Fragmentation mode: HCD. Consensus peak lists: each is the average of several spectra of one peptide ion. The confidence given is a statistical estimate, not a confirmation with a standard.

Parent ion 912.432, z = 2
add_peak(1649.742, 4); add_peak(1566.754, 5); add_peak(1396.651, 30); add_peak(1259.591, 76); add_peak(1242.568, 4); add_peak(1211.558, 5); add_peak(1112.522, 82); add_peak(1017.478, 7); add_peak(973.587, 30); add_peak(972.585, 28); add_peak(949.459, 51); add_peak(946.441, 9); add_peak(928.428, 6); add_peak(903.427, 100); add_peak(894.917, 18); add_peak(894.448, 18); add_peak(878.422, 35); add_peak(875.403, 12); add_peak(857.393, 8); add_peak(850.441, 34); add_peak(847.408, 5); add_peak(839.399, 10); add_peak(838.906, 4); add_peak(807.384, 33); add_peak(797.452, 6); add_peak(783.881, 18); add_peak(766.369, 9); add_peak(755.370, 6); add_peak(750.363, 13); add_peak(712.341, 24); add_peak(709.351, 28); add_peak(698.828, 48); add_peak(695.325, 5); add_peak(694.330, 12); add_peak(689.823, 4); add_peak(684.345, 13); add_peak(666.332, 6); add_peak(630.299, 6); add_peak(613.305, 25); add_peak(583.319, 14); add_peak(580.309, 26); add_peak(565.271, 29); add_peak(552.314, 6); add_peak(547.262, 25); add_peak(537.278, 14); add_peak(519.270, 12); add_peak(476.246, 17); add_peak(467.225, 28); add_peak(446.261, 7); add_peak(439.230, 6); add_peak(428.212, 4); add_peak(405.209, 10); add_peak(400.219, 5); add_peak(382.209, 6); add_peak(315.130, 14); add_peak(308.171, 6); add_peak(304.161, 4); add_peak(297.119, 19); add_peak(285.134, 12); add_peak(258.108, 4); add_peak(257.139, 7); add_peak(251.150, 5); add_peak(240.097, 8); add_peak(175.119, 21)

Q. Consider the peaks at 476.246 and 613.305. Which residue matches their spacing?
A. The gap amounts to 137.059; the matching residue is histidine (H) at residue mass 137.059.

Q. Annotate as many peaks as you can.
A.
175.119 → y_1 +R
304.161 → y_2 +E
405.209 → y_3 +T
476.246 → y_4 +A
613.305 → y_5 +H
750.363 → y_6 +H
807.384 → y_7 +G
878.422 → y_8 +A
949.459 → y_9 +A
1112.522 → y_10 +Y
1259.591 → y_11 +F
630.299 → y_11(2+)
1396.651 → y_12 +H
698.828 → y_12(2+)
755.370 → y_13(2+) +L
1566.754 → y_14 +G
783.881 → y_14(2+)
258.108 → b_2 +EQ
315.130 → b_3 +G
428.212 → b_4 +L
565.271 → b_5 +H
712.341 → b_6 +F
875.403 → b_7 +Y
946.441 → b_8 +A
1017.478 → b_9 +A
1211.558 → b_11 +GH
1649.742 → b_15
1242.568 → y_11-NH3
689.823 → y_12-H2O(2+)
838.906 → y_15-H2O(2+)
839.399 → y_15-NH3(2+)
240.097 → b_2-H2O
297.119 → b_3-H2O
547.262 → b_5-H2O
694.330 → b_6-H2O
857.393 → b_7-H2O
928.428 → b_8-H2O
400.219 → a_4
537.278 → a_5
684.345 → a_6
847.408 → a_7
903.427 → p-H2O(2+)
251.150 → LH internal
257.139 → HF-CO internal
285.134 → HF internal
308.171 → GLH internal
695.325 → b_6-H2O+i

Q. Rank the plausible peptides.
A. EQGLHFYAAGHHATER
Certainty: 0.99
Not ruled out: -

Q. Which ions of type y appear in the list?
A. y1, y2, y3, y4, y5, y6, y7, y8, y9, y10, y11, y12, y13 and y14.

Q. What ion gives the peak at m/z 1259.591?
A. For m/z 1259.591, the assignment is y_11: the last 11 residues (FYAAGHHATER), charge 1+.

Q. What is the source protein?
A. GTP cyclohydrolase 1 type 2 homolog (ybgI, P0AFP6), residues 205 to 220.